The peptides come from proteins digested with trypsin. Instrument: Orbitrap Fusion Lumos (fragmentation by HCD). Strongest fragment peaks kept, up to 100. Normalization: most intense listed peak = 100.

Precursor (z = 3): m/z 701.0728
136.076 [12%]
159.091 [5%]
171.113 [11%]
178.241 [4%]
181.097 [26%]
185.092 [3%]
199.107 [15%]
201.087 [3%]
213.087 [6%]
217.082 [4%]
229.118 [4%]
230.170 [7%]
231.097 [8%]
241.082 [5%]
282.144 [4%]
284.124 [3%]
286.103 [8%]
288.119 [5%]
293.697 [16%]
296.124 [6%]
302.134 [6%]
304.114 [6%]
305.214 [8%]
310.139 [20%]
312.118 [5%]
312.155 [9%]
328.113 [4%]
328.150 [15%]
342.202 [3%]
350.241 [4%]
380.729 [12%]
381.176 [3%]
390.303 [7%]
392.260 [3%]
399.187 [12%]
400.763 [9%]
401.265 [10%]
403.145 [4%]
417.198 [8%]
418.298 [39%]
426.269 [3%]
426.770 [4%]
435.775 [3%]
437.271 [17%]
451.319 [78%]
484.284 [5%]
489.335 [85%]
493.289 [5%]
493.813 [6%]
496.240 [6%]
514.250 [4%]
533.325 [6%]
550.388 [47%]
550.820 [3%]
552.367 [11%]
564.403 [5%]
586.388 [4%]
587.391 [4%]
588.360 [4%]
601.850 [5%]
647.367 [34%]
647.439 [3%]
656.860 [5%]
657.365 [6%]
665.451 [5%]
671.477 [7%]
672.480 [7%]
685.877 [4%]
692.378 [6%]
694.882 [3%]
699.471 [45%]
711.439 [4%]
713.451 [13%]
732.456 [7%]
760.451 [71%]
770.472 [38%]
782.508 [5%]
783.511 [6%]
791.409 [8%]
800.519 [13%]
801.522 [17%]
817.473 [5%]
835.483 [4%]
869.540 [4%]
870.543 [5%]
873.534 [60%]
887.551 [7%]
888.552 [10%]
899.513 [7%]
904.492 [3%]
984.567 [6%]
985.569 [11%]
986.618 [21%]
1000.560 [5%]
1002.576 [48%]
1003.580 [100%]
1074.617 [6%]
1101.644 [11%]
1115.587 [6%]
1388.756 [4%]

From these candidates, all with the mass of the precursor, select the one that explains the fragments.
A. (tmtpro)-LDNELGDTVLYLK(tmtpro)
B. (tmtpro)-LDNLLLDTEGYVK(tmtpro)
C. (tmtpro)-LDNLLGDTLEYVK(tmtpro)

Answer: B
Matching b and y ions: 5 for A, 15 for B and 9 for C.

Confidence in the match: 0.99
Assignments: 451.319 -> y1+, 760.451 -> b4+, 873.534 -> b5+, 550.388 -> y2+, 418.298 -> b1+, 770.472 -> y4+, 647.367 -> b3+, 986.618 -> b6+, 713.451 -> y3+, 136.076 -> imm Y, 1101.644 -> b7+, 305.214 -> intact tag, 899.513 -> y5+, 732.456 -> a4+, 390.303 -> a1+, 533.325 -> b2+, 1115.587 -> y7+, 1000.560 -> y6+, 288.119 -> internal TEG, 403.145 -> internal DTEG, 1388.756 -> b10+, 342.202 -> internal LLD